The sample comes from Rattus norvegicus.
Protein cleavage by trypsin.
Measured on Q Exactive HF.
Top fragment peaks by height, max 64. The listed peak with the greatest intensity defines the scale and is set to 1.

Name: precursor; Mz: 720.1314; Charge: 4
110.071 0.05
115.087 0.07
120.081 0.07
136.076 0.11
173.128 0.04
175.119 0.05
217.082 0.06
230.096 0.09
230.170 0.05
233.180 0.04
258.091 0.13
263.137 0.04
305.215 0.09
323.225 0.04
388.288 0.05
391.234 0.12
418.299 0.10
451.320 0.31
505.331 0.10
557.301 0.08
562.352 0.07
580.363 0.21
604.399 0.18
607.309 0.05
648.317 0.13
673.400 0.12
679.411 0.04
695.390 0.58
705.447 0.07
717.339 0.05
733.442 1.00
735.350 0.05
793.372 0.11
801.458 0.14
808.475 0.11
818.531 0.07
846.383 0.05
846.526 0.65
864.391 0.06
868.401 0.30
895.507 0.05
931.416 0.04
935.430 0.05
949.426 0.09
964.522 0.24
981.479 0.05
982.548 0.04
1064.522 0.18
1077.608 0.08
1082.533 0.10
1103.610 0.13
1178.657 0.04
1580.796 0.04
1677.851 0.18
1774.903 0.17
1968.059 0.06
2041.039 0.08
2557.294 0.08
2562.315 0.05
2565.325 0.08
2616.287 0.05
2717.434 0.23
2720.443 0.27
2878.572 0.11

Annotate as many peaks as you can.
y_1 451.320; y_2 580.363; y_3 695.390; y_4 808.475; y_5 895.507; y_12 1580.796; y_13 1677.851; y_14 1774.903; b_1 418.299; b_2 505.331; b_3 604.399; b_4 733.442; b_5 846.526; b_7 1103.610; y_2-18 562.352; y_6-18 964.522; y_17-17^2+ 1064.522; a_4 705.447; a_5 818.531; internal-SE 217.082; internal-PC(+57.02)-28 230.096; internal-PC(+57.02) 258.091; internal-PPPV 391.234; internal-PPPVSE 607.309; internal-PC(+57.02)PPPV 648.317; tag ion 305.215

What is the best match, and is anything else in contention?
(+304.21)-LSVEIPC(+57.02)PPPVSEADSSIDEK(+304.21)
Probability: 99%
Likely also present: (+304.21)-FEDGDLTLYQSNAILR (3+), giving y_1 175.119; y_6 673.400; y_7 801.458; b_5 868.401; b_6 981.479; y_9 1077.608; b_7 1082.533; y_10 1178.657